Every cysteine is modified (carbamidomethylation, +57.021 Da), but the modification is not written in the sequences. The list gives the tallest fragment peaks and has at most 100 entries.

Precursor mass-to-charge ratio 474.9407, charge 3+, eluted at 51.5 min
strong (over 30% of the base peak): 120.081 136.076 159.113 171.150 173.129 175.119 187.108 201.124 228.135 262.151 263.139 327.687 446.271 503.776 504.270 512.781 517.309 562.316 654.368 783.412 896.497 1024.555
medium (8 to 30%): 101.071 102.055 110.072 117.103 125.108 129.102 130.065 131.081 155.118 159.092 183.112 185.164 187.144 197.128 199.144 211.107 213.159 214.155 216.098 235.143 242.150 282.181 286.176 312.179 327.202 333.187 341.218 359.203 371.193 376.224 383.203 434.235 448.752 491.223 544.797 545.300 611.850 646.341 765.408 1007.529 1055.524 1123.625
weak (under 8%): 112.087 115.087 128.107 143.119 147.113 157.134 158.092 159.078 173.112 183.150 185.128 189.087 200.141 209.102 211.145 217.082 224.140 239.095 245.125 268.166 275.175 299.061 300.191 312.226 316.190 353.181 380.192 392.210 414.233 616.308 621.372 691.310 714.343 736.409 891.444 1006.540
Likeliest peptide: LSVVQLEHALASR (prob. 0.99)
PTMs: none; Molecular formula: C62H107N19O19; Matched intensity: 76%; Cleavages seen: 11 of 12; Protein match: ANTAR domain-containing protein (FRAAL6040, Q0RD10); Protein's organism: Frankia alni; Neutral mass: 1421.800 Da; Residues whose order the peaks leave open: L1-S2
Interpreted peaks:
Q immonium 101.071
E immonium 102.055
H immonium 110.072
R-NH3 immonium 112.087
internal-AS-CO 131.081
internal-AL-CO 157.134
y(1)-NH3 158.092
internal-AS 159.078
internal-SV-CO 159.113
internal-VV-CO 171.150
a(2) 173.129
y(1) 175.119
b(2)-H2O 183.112
internal-AL 185.128
internal-SV 187.108
internal-VV 199.144
internal-VQ-CO 200.141
b(2) 201.124
internal-HA 209.102
internal-QL-CO 214.155
internal-VQ 228.135
internal-QL 242.150
y(2)-NH3 245.125
y(2) 262.151
internal-SVV-H2O 268.166
b(3)-H2O 282.181
internal-SVV 286.176
b(3) 300.191
internal-VVQ 327.202
y(6)^2 327.687
y(3) 333.187
internal-VQL 341.218
internal-QLE-H2O 353.181
internal-QLE 371.193
internal-LEH 380.192
y(7)-H2O^2 383.203
y(7)^2 392.210
internal-SVVQ 414.233
y(4) 446.271
y(8)^2 448.752
y(9)-H2O^2 503.776
y(9)-NH3^2 504.270
y(9)^2 512.781
y(5) 517.309
y(10)^2 562.316
y(11)^2 611.850
y(6) 654.368
y(7)-H2O 765.408
y(7) 783.412
y(8) 896.497
y(9)-H2O 1006.540
y(9)-NH3 1007.529
y(9) 1024.555
y(10) 1123.625

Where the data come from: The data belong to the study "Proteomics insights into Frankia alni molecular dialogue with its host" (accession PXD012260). Sample: Frankia alni ACN14a. The sample: strain: ACN14a. Digest: trypsin. The mass spectrometer was Q Exactive.